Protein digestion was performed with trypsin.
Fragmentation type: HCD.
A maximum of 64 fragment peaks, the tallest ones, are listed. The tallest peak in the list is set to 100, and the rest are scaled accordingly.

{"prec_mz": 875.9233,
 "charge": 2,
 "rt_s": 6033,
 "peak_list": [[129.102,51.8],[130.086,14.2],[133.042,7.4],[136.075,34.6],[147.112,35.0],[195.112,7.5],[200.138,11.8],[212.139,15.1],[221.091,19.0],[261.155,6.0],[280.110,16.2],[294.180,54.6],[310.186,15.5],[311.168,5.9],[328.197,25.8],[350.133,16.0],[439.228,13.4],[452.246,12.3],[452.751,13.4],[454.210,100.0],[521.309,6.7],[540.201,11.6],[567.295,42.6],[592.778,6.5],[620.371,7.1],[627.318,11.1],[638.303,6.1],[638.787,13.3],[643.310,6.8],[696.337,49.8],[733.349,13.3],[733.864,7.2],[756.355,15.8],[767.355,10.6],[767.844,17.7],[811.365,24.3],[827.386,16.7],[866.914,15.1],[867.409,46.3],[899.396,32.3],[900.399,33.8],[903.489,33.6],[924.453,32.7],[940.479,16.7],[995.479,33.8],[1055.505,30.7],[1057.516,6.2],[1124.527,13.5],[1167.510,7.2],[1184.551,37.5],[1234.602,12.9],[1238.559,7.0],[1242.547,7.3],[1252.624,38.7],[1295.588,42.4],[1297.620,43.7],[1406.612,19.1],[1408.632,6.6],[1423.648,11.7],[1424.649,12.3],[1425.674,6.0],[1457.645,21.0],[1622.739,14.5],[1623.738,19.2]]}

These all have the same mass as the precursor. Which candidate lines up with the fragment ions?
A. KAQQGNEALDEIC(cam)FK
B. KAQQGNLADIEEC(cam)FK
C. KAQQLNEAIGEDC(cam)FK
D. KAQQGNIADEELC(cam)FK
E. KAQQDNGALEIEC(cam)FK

Answer: A

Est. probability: 99%
Assigned peaks: 454.210 (y3+), 294.180 (y2+), 129.102 (y1-H2O+), 696.337 (y5+), 867.409 (p-NH3++), 1297.620 (b12+), 567.295 (y4+), 1295.588 (y11+), 1184.551 (b11+), 147.112 (y1+), 995.479 (y8+), 924.453 (y7+), 1055.505 (b10+), 328.197 (b3+), 811.365 (y6+), 1457.645 (b13+), 1623.738 (y14+ isotope), 1406.612 (y12-NH3+), 767.844 (y13-NH3++), 940.479 (b9+), 827.386 (b8+), 756.355 (b7+), 310.186 (b3-H2O+), 866.914 (p-H2O++), 1622.739 (y14+), 130.086 (y1-NH3+), 1124.527 (y9+), 439.228 (b4-NH3+), 1424.649 (y12+ isotope), 200.138 (b2+), 1423.648 (y12+), 627.318 (b6+), 767.355 (y13-H2O++), 133.042 (immonium C(cam)), 1167.510 (b11-NH3+), 1238.559 (y10+), 592.778 (b11++), 311.168 (b3-NH3+)